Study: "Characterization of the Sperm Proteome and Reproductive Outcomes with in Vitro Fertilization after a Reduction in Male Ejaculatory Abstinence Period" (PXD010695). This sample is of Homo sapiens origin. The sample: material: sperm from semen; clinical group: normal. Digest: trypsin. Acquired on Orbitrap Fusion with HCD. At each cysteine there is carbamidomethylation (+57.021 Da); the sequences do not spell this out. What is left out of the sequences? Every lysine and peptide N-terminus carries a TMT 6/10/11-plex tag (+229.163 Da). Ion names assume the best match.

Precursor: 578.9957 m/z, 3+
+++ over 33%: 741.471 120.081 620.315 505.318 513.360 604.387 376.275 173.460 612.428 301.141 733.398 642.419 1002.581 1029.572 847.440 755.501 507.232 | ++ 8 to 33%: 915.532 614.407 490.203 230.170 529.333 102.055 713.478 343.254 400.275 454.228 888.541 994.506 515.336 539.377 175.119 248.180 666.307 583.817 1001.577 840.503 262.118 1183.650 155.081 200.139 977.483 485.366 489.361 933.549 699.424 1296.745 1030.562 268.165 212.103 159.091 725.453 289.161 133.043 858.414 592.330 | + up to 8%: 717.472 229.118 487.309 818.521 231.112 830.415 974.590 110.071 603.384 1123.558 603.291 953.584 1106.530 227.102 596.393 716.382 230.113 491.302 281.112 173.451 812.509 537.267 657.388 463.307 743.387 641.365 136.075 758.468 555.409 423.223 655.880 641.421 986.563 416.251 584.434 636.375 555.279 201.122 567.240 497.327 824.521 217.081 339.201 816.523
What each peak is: 102.055 = Imm-E, 120.081 = Imm-F, 159.091 = Imm-W, 175.119 = y1, 201.122 = internal VE-28, 229.118 = internal VE, 230.170 = intact tag, 262.118 = internal FN, 289.161 = y2, 343.254 = b1, 400.275 = b2, 485.366 = a3, 490.203 = y3-17, 507.232 = y3, 513.360 = b3, 584.434 = a4, 603.291 = y4-17, 612.428 = b4, 620.315 = y4, 713.478 = a5, 733.398 = y5, 741.471 = b5, 830.415 = y6-17, 847.440 = y6, 888.541 = b6, 974.590 = a7, 977.483 = y7-17, 994.506 = y7, 1002.581 = b7, 1106.530 = y8-17, 1123.558 = y8
ID: LGLVEFNILW[Dioxidation]NR
P(correct): 0.90
Chemical formula: C78[13C]4H128N19[15N]O21
Theoretical neutral mass: 1733.9667 Da
Precursor mass error: -0.8 ppm
Explained intensity: 46%
Bond coverage: 11 of 11
Source protein: Calpain-1 catalytic subunit (CAPN1, P07384)
Organism: Homo sapiens